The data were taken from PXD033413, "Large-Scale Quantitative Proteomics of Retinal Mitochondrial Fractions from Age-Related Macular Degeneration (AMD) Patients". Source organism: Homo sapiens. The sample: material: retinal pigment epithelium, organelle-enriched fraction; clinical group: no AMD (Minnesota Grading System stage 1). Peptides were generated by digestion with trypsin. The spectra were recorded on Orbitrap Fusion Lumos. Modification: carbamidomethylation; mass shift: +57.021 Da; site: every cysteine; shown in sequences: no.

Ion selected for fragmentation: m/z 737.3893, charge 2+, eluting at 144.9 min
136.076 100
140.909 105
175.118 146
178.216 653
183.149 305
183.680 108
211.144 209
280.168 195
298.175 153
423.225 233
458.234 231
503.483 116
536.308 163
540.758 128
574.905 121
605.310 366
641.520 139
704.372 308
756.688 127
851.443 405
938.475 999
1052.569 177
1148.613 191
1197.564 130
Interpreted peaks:
mz,ion
175.118,y1 +R
458.234,y4 +GPE
605.310,y5 +F
704.372,y6 +V
851.443,y7 +F
938.475,y8 +S
1148.613,y10 +PL
423.225,b4
536.308,b5 +L
298.175,a3
183.149,internal-LP-CO
211.144,internal-LP
Top hit: (pyro)-QTLPLSFVFGPER - 0.99
Formula: C70H104N16O19
Monoisotopic mass: 1472.7664 Da
Precursor mass error: -1.6 ppm
Share of listed intensity explained: 64%
Bond coverage: 8 of 12
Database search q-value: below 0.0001
Protein: KICSTOR complex protein SZT2 (SZT2, Q5T011)
Organism: Homo sapiens
Observed mass: 1472.764 Da
Order not fixed by the main ion series: Q1-L3, G10-E12